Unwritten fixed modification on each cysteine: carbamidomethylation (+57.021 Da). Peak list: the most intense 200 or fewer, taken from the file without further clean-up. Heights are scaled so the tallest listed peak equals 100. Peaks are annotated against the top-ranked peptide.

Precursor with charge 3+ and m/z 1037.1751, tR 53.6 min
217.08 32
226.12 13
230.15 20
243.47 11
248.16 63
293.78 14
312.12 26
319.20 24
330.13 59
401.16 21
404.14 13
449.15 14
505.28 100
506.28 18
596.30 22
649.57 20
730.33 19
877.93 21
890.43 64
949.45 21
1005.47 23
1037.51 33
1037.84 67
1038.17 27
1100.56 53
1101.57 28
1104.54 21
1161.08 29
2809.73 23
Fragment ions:
248.16,y2
319.20,y3
505.28,y4
890.43,y8
1100.56,y10
330.13,b3
401.16,b4
1005.47,b17++
230.15,y2-H2O
312.12,b3-H2O
217.08,TD internal
596.30,PLAQAD internal
506.28,y4 iso1
1101.57,y10 iso1
Peptide candidates: {"(ac)-ATDADKFLYVDRNMVNNPLAQADWATK": "90%"}
Elemental formula: C137H209N37O44S; Calculated mass: 3108.4975 Da; Precursor mass error: +1.9 ppm; Explained intensity: 61%; Backbone bonds with an ion: 7 of 26; Precursor neutral mass: 3108.503 Da; Stretches of unproven order: A1-D3, D5-N17, P18-L19, A20-D23, T26-K27

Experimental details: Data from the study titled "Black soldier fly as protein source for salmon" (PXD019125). Taxonomy: Salmo salar. The protease here was trypsin. For these measurements the instrument was Q Exactive and fragmentation was done by HCD.